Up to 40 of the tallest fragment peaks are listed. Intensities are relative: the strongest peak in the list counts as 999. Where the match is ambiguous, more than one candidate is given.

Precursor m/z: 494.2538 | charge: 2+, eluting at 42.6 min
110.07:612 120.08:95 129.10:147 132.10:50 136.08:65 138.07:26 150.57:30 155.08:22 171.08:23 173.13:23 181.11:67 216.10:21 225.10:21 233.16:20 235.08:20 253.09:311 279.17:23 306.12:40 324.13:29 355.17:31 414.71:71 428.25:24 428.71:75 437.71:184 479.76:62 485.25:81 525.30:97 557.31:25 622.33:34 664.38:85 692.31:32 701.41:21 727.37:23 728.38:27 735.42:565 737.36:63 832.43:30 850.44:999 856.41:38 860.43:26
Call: HDAARTGFL
Confidence in the match: 99%
Modifications: none
Formula: C43H66N14O13
Precursor mass error: -0.3 ppm
Backbone bonds with an ion: 5 of 8
Protein match: Cyclin-dependent kinase 4 inhibitor D (CDKN2D, P55273)
Residues: 79-87
Species: Homo sapiens
Peaks accounted for:
110.07 612 immonium H
120.08 95 immonium F
129.10 147 n/a
132.10 50 y1
136.08 65 n/a
138.07 26 n/a
150.57 30 n/a
155.08 22 n/a
171.08 23 n/a
173.13 23 n/a
181.11 67 n/a
216.10 21 n/a
225.10 21 a2
233.16 20 n/a
235.08 20 b2-H2O
253.09 311 b2
279.17 23 y2
306.12 40 b3-H2O
324.13 29 b3
355.17 31 b7++
414.71 71 n/a
428.25 24 n/a
428.71 75 b8++
437.71 184 n/a
479.76 62 n/a
485.25 81 parent-H2O++
525.30 97 n/a
557.31 25 n/a
622.33 34 n/a
664.38 85 y6
692.31 32 b7-NH3
701.41 21 n/a
727.37 23 n/a
728.38 27 n/a
735.42 565 y7
737.36 63 n/a
832.43 30 y8-H2O
850.44 999 y8
856.41 38 b8
860.43 26 n/a

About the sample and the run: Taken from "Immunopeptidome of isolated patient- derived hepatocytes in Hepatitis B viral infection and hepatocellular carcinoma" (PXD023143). The sample is from Homo sapiens. No protease step here; the peptides were measured undigested. Fragment spectra were generated by HCD and measured on Orbitrap Fusion Lumos.